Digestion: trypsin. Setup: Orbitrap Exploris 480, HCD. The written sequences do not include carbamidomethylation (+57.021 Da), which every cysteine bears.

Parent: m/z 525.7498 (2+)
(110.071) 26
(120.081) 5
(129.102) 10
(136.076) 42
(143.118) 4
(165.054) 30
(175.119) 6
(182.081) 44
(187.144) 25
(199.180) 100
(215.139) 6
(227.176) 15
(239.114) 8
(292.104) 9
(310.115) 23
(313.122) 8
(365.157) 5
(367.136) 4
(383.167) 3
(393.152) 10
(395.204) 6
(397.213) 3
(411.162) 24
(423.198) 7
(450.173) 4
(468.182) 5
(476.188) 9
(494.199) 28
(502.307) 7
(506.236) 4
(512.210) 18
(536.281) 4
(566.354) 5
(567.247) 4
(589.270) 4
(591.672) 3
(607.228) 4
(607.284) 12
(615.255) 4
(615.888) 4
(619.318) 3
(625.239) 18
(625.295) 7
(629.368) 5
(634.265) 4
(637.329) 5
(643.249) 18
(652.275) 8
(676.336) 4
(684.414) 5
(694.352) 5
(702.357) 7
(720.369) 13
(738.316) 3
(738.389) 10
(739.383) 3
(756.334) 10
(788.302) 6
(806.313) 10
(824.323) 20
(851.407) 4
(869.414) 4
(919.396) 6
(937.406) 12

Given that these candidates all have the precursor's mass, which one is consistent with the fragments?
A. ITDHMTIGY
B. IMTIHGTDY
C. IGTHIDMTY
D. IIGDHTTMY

D, IIGDHTTMY. For the b and y ions, the match counts are 4 for A, 3 for B, 4 for C and 9 for D.

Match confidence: confident, 99%
Fragment annotation:
199.180  a_2
182.081  y_1
136.076  Y immonium
110.071  H immonium
411.162  int. GDHT
310.115  int. GDH
824.323  y_7
227.176  b_2
720.369  b_7-H2O
937.406  y_8
806.313  y_7-H2O
239.114  int. HT
652.275  y_5
313.122  y_2
423.198  int. IGDH
919.396  y_8-H2O
637.329  b_6
851.407  b_8-H2O
634.265  y_5-H2O
536.281  b_5
869.414  b_8
619.318  b_6-H2O